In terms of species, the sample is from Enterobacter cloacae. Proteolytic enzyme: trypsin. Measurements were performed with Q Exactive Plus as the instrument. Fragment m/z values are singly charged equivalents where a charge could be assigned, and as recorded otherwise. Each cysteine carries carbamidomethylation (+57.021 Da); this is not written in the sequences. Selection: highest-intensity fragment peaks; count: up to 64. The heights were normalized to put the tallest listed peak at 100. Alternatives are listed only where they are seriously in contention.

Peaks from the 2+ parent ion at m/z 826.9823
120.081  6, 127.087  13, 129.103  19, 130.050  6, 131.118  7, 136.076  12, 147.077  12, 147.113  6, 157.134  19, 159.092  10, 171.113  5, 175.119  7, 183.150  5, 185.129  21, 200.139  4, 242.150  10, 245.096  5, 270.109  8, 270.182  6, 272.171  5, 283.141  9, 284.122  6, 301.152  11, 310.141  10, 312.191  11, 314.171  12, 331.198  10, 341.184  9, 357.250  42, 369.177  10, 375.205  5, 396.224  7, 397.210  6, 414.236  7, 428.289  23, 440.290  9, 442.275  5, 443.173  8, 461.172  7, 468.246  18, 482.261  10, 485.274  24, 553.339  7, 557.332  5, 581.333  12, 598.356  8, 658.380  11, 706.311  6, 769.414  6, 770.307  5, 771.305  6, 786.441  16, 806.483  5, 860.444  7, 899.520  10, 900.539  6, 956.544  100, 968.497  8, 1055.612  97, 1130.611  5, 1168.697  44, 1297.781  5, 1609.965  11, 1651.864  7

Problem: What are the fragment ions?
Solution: 147.113: y1 +K | 357.250: y3 +PL | 428.289: y4 +A | 557.332: y5 +E | 658.380: y6 +T | 786.441: y7 +Q | 899.520: y8 +L | 956.544: y9 +G | 1055.612: y10 +V | 1168.697: y11 +I | 185.129: b2 +AL | 314.171: b3 +E | 485.274: b4 +K(carb) | 598.356: b5 +I | 129.103: y1-H2O | 769.414: y7-NH3 | 468.246: b4-NH3 | 581.333: b5-NH3 | 157.134: a2 | 171.113: int GL | 242.150: int LQ | 270.182: int IVG | 283.141: int EK(carb)-H2O | 301.152: int EK(carb) | 396.224: int LEK(carb)-H2O | 414.236: int LEK(carb)

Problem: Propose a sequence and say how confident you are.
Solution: ALEK(carb)IVGLQTEAPLK [fairly confident, 90%]

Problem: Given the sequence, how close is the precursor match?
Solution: Calculated m/z: 826.9827; error: -0.5 ppm.